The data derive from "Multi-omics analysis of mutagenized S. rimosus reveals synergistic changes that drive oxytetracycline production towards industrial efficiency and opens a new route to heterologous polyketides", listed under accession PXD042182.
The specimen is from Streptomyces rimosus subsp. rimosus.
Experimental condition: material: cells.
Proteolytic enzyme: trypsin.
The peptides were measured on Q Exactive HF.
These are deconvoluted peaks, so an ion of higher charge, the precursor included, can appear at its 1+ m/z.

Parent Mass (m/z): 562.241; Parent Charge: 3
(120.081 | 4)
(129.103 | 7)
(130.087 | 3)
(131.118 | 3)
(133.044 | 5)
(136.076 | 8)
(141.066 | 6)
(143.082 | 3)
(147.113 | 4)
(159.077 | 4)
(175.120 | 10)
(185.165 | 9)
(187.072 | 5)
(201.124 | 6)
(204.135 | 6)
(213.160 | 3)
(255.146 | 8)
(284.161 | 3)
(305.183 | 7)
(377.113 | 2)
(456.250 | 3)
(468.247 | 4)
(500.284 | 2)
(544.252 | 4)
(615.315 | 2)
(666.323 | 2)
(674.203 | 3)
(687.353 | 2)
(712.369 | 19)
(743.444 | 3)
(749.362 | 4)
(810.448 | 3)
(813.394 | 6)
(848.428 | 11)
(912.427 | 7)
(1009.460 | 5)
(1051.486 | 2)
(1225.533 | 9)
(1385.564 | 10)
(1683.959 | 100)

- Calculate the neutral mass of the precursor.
  The value is 1683.701 Da, the product of (m/z − 1.00728) and 3.

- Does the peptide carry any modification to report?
  Yes. To report: carbamidomethylation on C4 and carbamidomethylation on C7.

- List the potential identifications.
  - ADIC[Carbamidomethyl]SEC[Carbamidomethyl]HPFYTGK, probability 99%

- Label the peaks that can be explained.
  F immonium (120.081); y1-H2O (129.103); y1-NH3 (130.087); C(cam) immonium (133.044); Y immonium (136.076); y1 (147.113); a2 (159.077); b2 (187.072); y2 (204.135); y3 (305.183); internal-C[Carbamidomethyl]SE (377.113); y4 (468.247); y5 (615.315); y6 (712.369); y8 (1009.460); y10 (1225.533); y11 (1385.564)